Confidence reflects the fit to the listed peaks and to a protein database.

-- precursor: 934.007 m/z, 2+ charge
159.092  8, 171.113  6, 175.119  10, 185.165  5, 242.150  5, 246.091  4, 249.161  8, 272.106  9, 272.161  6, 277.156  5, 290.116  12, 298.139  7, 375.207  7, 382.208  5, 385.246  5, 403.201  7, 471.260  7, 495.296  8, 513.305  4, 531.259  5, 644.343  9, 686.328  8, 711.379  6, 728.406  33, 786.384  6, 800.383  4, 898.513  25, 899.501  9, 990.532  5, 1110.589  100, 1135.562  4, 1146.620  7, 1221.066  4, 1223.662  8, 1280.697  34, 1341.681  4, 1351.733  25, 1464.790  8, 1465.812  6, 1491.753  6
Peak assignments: 1110.59 = y(11) | 1280.70 = y(13) | 728.41 = y(7) | 1351.73 = y(14) | 898.51 = y(9) | 290.12 = b(3) | 175.12 = y(1) | 272.11 = b(3)-H2O | 644.34 = b(7) | 375.21 = a(4) | 403.20 = b(4) | 272.16 = internal SAL | 711.38 = y(7)-NH3 | 171.11 = internal GL | 242.15 = internal LAG | 385.25 = internal SALL
Best match: MSALLAGLPDAVPGATINR (very strong)
Modified residues: none; Intensity explained: 67%; Bonds covered: 9 of 18; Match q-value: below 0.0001; Species: Cupriavidus metallidurans; Neutral mass: 1865.999 Da; Residues whose order the peaks leave open: M1-A3, P9-D10, A11-V12, P13-N18

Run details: The origin of the sample is Cupriavidus metallidurans CH34. enzyme=trypsin. Which instrument and fragmentation? Orbitrap Exploris 480 and HCD.